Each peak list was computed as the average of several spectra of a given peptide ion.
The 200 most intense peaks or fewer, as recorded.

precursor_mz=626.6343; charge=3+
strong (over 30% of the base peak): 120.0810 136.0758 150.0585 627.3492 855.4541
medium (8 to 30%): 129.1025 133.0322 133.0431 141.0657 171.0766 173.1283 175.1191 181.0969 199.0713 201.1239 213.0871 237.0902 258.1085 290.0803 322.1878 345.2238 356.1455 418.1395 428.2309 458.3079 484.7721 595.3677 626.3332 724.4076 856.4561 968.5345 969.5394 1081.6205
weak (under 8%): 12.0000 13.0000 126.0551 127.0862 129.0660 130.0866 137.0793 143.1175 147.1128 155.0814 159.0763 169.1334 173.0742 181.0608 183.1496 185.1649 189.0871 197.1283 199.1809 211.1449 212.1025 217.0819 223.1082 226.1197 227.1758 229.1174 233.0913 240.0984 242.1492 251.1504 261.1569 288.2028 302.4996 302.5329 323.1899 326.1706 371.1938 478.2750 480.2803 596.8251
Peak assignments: y1 175.1191, y2 288.2028, y3 345.2238, y4 458.3079, y5 595.3677, y6 724.4076, y7 855.4541, y7(2+) 428.2309, y8 968.5345, y8(2+) 484.7721, y9 1081.6205, b2 217.0819, y10-NH3(2+) 596.8251, b2-H2O 199.0713, a2 189.0871, int II-CO 199.1809, int II 227.1758, int EQ-H2O 240.0984, int QI 242.1492, int HL 251.1504, int EQ 258.1085, int C[Carbamidomethyl]E 290.0803, int EQI 371.1938, int C[Carbamidomethyl]EQ 418.1395, C(cam) immonium 133.0431, Y immonium 136.0758, Y immonium M+1 137.0793, y7 M+1 856.4561, y8 M+1 969.5394
Interpretation: ESYC[Carbamidomethyl]EQIIMEHLGLR, 99%
Mods: carbamidomethylation on C4
Formula: C80H128N22O26S2
Intensity explained: 52%
Bond coverage: 10 of 14

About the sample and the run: The sample was prepared from Escherichia coli. These are HCD spectra.